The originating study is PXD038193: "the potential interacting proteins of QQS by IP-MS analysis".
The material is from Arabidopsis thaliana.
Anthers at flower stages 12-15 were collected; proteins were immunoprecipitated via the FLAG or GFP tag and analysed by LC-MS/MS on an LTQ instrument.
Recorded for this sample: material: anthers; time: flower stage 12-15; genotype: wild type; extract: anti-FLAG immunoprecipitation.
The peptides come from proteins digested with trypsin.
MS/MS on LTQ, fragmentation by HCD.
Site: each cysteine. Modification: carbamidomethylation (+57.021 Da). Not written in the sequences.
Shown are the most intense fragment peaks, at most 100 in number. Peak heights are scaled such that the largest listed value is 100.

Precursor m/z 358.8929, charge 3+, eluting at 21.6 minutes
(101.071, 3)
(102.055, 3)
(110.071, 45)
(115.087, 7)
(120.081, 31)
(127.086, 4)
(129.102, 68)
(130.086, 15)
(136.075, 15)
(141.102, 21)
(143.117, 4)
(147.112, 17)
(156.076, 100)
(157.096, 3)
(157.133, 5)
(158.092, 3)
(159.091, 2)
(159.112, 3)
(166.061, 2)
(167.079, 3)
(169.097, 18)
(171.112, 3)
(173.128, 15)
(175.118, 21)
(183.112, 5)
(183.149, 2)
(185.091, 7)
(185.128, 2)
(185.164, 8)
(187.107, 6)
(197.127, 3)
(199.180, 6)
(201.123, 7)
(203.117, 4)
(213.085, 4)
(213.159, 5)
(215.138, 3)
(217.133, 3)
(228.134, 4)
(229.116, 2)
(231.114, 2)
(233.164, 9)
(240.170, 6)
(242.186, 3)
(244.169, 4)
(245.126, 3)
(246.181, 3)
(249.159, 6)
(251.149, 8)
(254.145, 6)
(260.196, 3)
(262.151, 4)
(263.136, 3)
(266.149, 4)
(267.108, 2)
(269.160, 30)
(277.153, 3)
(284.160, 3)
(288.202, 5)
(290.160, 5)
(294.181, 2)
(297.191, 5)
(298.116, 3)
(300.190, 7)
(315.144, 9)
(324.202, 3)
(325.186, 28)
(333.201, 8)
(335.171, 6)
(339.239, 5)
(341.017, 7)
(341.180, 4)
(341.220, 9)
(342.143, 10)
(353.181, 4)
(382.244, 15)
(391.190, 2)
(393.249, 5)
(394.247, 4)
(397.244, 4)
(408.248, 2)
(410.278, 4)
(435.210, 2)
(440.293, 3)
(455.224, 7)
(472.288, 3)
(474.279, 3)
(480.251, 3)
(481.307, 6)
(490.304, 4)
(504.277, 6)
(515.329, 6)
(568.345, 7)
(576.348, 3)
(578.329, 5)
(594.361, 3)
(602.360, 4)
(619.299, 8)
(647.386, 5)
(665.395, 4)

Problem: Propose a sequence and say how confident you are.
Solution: IKPAPSVILH
Probability correct: 0.99

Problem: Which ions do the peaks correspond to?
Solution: y1 at 156.076, immonium H at 110.071, y2 at 269.160, y3 at 382.244, y2-H2O at 251.149, y6^2 at 333.201, y5 at 568.345, internal SVI at 300.190, y4 at 481.307, y6-H2O at 647.386, b4-NH3 at 393.249, internal KPA at 297.191, b3 at 339.239, b5-NH3 at 490.304, internal PAPS at 353.181, y6 at 665.395, internal PSVI at 397.244, internal PAP at 266.149, b4 at 410.278, internal PSV at 284.160, b2 at 242.186, b6-H2O at 576.348, b4-NH3^2 at 197.127, y9-H2O^2 at 472.288, b6 at 594.361